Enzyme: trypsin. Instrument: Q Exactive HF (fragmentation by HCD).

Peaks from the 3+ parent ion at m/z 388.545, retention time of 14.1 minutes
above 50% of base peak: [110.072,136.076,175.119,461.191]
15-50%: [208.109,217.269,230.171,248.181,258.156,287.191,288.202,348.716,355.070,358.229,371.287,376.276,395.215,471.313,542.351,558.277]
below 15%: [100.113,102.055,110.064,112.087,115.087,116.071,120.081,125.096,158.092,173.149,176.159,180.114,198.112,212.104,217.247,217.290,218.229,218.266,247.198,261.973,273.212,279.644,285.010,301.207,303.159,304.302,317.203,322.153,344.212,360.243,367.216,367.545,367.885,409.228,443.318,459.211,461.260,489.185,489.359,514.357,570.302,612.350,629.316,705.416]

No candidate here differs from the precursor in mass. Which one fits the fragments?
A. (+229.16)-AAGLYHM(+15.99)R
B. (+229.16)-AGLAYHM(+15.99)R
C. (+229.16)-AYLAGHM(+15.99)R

Answer: B, (+229.16)-AGLAYHM(+15.99)R.

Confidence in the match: 99%
Assigned peaks:
imm H	110.07
imm R-NH3	112.09
imm Y	136.08
y1-NH3	158.09
y1	175.12
intact tag	230.17
y2-CH4SO	258.16
a1	273.21
b1	301.21
y2	322.15
b2	358.23
y3-CH4SO	395.22
a3	443.32
y3	459.21
b3	471.31
a4	514.36
b4	542.35
y4-CH4SO	558.28
y5-CH4SO	629.32
b5	705.42